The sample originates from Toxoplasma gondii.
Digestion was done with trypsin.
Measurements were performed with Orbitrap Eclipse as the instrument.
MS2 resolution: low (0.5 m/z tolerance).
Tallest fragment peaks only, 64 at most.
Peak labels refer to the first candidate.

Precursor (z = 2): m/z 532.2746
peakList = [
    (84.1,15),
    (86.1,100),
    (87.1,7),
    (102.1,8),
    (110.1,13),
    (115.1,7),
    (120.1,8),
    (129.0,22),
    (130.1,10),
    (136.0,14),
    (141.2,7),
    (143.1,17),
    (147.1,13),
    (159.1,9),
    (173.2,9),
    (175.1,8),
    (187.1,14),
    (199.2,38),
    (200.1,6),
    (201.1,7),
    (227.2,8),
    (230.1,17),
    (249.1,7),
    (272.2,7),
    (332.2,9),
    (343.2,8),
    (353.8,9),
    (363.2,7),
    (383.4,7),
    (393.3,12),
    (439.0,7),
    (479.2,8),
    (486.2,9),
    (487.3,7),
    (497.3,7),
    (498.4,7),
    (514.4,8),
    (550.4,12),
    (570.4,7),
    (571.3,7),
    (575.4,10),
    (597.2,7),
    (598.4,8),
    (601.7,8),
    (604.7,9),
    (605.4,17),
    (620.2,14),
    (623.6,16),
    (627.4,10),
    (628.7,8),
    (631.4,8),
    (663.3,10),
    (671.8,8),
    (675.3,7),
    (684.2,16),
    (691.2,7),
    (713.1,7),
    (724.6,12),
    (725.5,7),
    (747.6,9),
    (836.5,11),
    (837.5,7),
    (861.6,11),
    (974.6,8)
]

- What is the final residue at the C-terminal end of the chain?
  Lysine, K.

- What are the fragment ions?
  86.1 immonium L/I, 115.1 a2, 120.1 immonium F, 143.1 b2, 147.1 y1, 187.1 y2-NH3, 272.2 b3, 332.2 y4, 479.2 y5, 514.4 b5, 550.4 y6, 663.3 y7, 974.6 y10-H2O

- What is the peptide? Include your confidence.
  AAEELAFGAGK
Assignment confidence: near certain, 99%

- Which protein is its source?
  ATP-dependent metallopeptidase HflB subfamily protein (TGME49_300020, S8ET60), residues 771 to 781.

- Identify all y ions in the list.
  y1, y4, y5, y6 and y7.